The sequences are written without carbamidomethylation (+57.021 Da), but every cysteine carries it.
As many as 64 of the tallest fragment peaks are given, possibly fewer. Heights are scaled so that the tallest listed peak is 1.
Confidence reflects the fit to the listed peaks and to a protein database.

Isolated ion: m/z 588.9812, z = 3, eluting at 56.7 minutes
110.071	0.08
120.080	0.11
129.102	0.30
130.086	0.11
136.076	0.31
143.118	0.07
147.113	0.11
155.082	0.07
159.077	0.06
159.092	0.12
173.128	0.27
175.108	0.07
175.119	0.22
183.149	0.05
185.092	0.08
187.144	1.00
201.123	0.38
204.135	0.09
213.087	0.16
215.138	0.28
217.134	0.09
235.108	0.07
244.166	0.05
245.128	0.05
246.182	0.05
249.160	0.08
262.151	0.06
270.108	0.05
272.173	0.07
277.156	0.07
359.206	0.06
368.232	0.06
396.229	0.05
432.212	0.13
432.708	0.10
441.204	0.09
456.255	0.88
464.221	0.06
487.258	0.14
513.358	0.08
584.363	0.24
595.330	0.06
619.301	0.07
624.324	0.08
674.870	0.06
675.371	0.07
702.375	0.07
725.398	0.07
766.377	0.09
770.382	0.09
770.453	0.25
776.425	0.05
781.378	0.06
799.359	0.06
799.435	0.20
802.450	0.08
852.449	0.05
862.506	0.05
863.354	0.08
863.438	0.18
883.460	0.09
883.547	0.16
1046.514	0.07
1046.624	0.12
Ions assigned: 136.076 = imm(Y) | 159.092 = imm(W) | 175.119 = y1 | 187.144 = a2 | 215.138 = b2 | 245.128 = y2-NH3 | 262.151 = y2 | 359.206 = y3 | 456.255 = y4
Shortlist:
- TLTTGSSAYLWKPPSR (confidence 90%)
Elemental formula: C80H125N21O24
Explained intensity: 35%
Bond coverage: 5 of 15
Protein match: FYVE and coiled-coil domain-containing protein 1 (FYCO1, Q9BQS8)
Position in protein: 182-197
Species: Homo sapiens
Order not shown by the fragments: T1-L2, T3-K12

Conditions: Sampled organism(s): Homo sapiens. Recorded for this sample: clinical group: histologically normal; time: adult; material: adrenal gland; extract: SDS-PAGE gel protein fractionation; method: gel fractionation, LTQ Orbitrap Elite; fraction: 05. Peptides were generated by digestion with trypsin. Fragmented using HCD.